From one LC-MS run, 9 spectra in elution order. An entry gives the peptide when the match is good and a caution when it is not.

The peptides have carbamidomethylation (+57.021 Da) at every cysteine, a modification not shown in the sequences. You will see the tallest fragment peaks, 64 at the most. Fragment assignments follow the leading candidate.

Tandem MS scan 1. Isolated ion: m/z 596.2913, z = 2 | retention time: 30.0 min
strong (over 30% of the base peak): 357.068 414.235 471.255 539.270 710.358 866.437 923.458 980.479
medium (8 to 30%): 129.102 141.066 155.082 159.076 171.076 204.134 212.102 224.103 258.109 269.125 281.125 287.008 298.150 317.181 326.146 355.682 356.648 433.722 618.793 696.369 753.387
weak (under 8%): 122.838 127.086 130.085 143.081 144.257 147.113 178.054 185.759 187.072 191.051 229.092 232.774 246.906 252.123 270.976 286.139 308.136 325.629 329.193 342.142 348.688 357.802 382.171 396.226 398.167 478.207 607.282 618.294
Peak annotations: 127.09 is GP-28 internal; 129.10 is y1-18; 130.09 is y1-17; 143.08 is GP[Oxidation]-28 internal; 147.11 is y1; 155.08 is GP internal; 171.08 is GP[Oxidation] internal; 204.13 is y2; 212.10 is b3; 269.13 is b4; 298.15 is a5; 308.14 is b5-18; 317.18 is y3; 326.15 is b5; 348.69 is y7(2+); 382.17 is PGGP[Oxidation]G internal; 396.23 is y4-18; 414.24 is y4; 433.72 is y9(2+); 471.26 is y5; 478.21 is b7-18; 539.27 is y12(2+); 696.37 is y7; 753.39 is y8; 866.44 is y9; 923.46 is y10; 980.48 is y11
Candidate: GGPGGP[Oxidation]GPQGPP[Oxidation]GK
Posterior probability: 75%
Lower-ranked matches: none of these (25%)

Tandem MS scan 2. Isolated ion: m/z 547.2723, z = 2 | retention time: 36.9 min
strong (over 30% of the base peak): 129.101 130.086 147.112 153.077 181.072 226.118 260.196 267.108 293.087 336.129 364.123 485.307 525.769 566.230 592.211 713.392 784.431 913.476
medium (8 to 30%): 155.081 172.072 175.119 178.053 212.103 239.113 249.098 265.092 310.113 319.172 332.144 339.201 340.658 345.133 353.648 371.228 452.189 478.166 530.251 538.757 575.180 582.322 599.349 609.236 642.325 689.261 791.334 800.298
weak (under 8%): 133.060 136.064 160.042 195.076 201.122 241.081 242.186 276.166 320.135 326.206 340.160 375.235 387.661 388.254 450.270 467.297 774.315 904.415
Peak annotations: 129.10 is y1-18; 130.09 is y1-17; 147.11 is y1; 153.08 is a1; 181.07 is b1; 212.10 is NP internal; 226.12 is PQ internal; 242.19 is y2-18; 260.20 is y2; 310.11 is b2; 339.20 is PQL internal; 340.16 is NPQ internal; 345.13 is b6-17(2+); 353.65 is b6(2+); 371.23 is y3-17; 388.25 is y3; 467.30 is y4-18; 478.17 is b4-17; 485.31 is y4; 538.76 is prec-17(2+); 582.32 is y5-17; 592.21 is b5-17; 599.35 is y5; 609.24 is b5; 689.26 is b6-17; 713.39 is y6; 784.43 is y7; 913.48 is y8
Candidate: [Carbamyl]-HEANNPQLK
Posterior probability: 90%
Formula: C45H72N16O16; Calculated mass: 1092.5312 Da; Backbone bonds with an ion: 8 of 8; Protein match: Stress-induced-phosphoprotein 1 (STIP1, P31948); Order not shown by the fragments: none

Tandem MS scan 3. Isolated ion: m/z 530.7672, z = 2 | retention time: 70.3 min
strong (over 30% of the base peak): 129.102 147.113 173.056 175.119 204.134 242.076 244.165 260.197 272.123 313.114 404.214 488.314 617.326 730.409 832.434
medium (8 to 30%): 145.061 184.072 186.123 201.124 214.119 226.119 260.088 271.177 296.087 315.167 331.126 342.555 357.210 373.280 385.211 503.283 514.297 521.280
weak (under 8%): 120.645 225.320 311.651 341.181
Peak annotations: 129.10 is y1-18; 145.06 is a1; 147.11 is y1; 173.06 is b1; 186.12 is y2-18; 204.13 is y2; 214.12 is NV internal; 242.08 is b2-18; 260.09 is b2; 313.11 is b3-18; 315.17 is y3-18; 331.13 is b3; 404.21 is y4; 503.28 is y5; 617.33 is y6; 730.41 is y7
Candidate: [Carbamyl]-ESAINVAEGK
Posterior probability: 90%
Formula: C43H73N13O18; Calculated mass: 1059.5197 Da; Backbone bonds with an ion: 8 of 9; Protein match: Stomatin-like protein 2, mitochondrial (STOML2, Q9UJZ1); Order not shown by the fragments: A7-E8

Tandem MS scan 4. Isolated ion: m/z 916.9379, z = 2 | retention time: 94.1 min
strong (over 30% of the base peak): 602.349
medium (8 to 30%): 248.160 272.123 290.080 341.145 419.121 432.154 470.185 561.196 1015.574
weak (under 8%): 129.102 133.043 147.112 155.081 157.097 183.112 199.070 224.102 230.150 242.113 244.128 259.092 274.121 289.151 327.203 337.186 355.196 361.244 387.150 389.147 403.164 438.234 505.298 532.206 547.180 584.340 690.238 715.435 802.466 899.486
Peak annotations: 129.10 is y1-18; 133.04 is C(cam) immonium; 147.11 is y1; 155.08 is PG internal; 224.10 is PGS-18 internal; 230.15 is y2-18; 242.11 is PGS internal; 244.13 is a2; 248.16 is y2; 259.09 is EE internal; 272.12 is b2; 274.12 is IC internal; 290.08 is CE internal; 355.20 is SLPG internal; 361.24 is y3; 387.15 is EEQ internal; 403.16 is ICE internal; 419.12 is CEE internal; 432.15 is b3; 505.30 is y5; 532.21 is ICEE internal; 547.18 is CEEQ internal; 561.20 is b4; 584.34 is y6-18; 602.35 is y6; 690.24 is b5; 715.44 is y7; 802.47 is y8; 899.49 is y9-17; 1015.57 is y10
Candidate: [Carbamyl]-DICEEQVNSLPGSITK
Posterior probability: 85%
Lower-ranked matches: none of these (15%)
Formula: C75H125N21O30S; Calculated mass: 1831.8622 Da; Backbone bonds with an ion: 12 of 15; Protein match: Complement C3 (C3, P01024); Order not shown by the fragments: D1-I2, V7-N8, G12-S13

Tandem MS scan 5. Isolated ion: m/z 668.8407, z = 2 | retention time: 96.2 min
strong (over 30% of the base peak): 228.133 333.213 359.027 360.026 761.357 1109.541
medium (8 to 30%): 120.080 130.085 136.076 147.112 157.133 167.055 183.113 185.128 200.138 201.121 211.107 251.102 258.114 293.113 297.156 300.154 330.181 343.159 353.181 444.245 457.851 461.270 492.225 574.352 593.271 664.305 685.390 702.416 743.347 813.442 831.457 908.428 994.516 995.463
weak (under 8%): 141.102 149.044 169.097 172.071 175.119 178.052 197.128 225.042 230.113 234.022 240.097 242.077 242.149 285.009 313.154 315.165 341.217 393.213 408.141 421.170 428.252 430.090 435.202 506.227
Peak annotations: 130.09 is y1-17; 136.08 is Y immonium; 147.11 is y1; 200.14 is a2; 228.13 is b2; 242.15 is QL internal; 293.11 is YE internal; 315.17 is a3; 333.21 is y3; 343.16 is b3; 408.14 is DYE internal; 421.17 is YEQ internal; 428.25 is LQSV internal; 444.25 is y4-17; 461.27 is y4; 506.23 is b4; 574.35 is y5; 685.39 is y6-17; 702.42 is y6; 813.44 is y7-18; 831.46 is y7; 994.52 is y8; 1109.54 is y9
Candidate: [Carbamyl]-ALDYEQLQSVK
Posterior probability: 75%
Lower-ranked matches: none of these (25%)

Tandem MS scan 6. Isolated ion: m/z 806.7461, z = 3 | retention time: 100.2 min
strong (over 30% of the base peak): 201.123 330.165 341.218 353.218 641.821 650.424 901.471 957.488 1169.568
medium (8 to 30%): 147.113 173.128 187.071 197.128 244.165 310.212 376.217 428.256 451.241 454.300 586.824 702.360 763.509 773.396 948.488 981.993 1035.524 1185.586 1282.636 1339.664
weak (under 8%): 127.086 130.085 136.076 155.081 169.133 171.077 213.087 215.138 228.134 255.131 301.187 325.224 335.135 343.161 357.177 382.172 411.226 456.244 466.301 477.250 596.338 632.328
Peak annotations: 130.09 is y1-17; 147.11 is y1; 187.07 is b2; 201.12 is y2-17; 343.16 is b4; 376.22 is y4; 382.17 is PP[Oxidation]GN internal; 451.24 is y10(2+); 456.24 is b5; 641.82 is y14(2+); 901.47 is y10; 981.99 is y22(2+); 1185.59 is y13; 1282.64 is y14; 1339.66 is y15
Candidate: GEVGLP[Oxidation]GLSGPVGPP[Oxidation]GNP[Oxidation]GANGLTGAK
Posterior probability: 35%
Lower-ranked matches: none of these (65%)

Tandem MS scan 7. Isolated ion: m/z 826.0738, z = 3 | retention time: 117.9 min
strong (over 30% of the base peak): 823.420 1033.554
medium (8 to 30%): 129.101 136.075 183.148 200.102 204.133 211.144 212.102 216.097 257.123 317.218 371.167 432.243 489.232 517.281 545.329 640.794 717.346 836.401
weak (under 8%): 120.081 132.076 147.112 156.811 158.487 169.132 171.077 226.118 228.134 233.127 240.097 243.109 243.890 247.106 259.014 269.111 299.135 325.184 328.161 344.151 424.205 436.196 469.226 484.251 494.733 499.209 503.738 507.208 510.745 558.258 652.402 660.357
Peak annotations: 129.10 is y1-18; 136.08 is Y immonium; 147.11 is y1; 183.15 is PL-28 internal; 204.13 is y2; 211.14 is PL internal; 216.10 is SQ internal; 243.11 is b2; 257.12 is QQ internal; 317.22 is y3; 371.17 is b3; 432.24 is y4; 469.23 is b8(2+); 484.25 is b4; 489.23 is PLYD internal; 503.74 is b9-18(2+); 507.21 is YDLD internal; 517.28 is y9(2+); 545.33 is y5; 640.79 is b11(2+); 660.36 is y6; 717.35 is PLYDLD internal; 823.42 is y7; 836.40 is b7; 1033.55 is y9
Candidate: [Carbamyl]-AQQIHSQTSQQYPLYDLDLGK
Posterior probability: 85%
Lower-ranked matches: none of these (15%)
Formula: C108H166N30O37; Calculated mass: 2475.2030 Da; Backbone bonds with an ion: 14 of 20; Protein match: Desmoplakin (DSP, P15924); Order not shown by the fragments: A1-Q2, H5-Q7, S9-Q11, P13-L14

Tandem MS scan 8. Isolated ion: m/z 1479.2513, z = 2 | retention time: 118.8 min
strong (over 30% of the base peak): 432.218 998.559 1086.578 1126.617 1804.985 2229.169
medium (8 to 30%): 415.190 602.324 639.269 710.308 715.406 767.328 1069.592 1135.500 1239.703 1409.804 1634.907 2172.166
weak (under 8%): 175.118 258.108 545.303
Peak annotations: 175.12 is y1; 258.11 is GEA internal; 415.19 is y4-17; 432.22 is y4; 545.30 is y5; 602.32 is y6; 639.27 is b8-18; 710.31 is b9-18; 715.41 is y7; 767.33 is b10-18; 998.56 is y10; 1069.59 is y11; 1126.62 is y12; 1135.50 is b14-18; 1239.70 is y13; 1409.80 is y15; 1634.91 is y17; 1804.99 is y19
Candidate: GPSGEAGTAGPP[Oxidation]GTP[Oxidation]GPQGLLGAP[Oxidation]GILGLP[Oxidation]GSR
Posterior probability: 35%
Lower-ranked matches: none of these (65%)

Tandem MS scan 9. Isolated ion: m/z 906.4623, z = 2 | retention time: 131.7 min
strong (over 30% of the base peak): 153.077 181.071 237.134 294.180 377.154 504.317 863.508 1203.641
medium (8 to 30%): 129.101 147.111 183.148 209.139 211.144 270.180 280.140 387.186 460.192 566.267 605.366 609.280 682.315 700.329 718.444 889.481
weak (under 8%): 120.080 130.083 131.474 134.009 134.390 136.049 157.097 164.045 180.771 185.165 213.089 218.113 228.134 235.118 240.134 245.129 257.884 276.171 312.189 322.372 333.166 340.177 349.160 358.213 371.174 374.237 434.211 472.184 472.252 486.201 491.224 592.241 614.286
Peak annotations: 120.08 is F immonium; 129.10 is y1-18; 147.11 is y1; 153.08 is a1; 181.07 is b1; 183.15 is PL-28 internal; 211.14 is PL internal; 276.17 is y2-18; 280.14 is b2; 294.18 is y2; 312.19 is LTP internal; 358.21 is PIF internal; 371.17 is PLC internal; 377.15 is b3-17; 486.20 is PLCD internal; 504.32 is y4; 592.24 is b5-17; 605.37 is y5; 700.33 is PLCDLT internal; 718.44 is y6; 1203.64 is y10
Candidate: [Carbamyl]-HVNTNPLCDLTPIFK
Posterior probability: 80%
Lower-ranked matches: none of these (20%)

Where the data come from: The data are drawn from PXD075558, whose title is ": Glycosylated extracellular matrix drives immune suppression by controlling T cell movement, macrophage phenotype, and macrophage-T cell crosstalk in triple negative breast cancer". Source organism: Homo sapiens. Protease for the digest: trypsin. Data acquired on Q Exactive.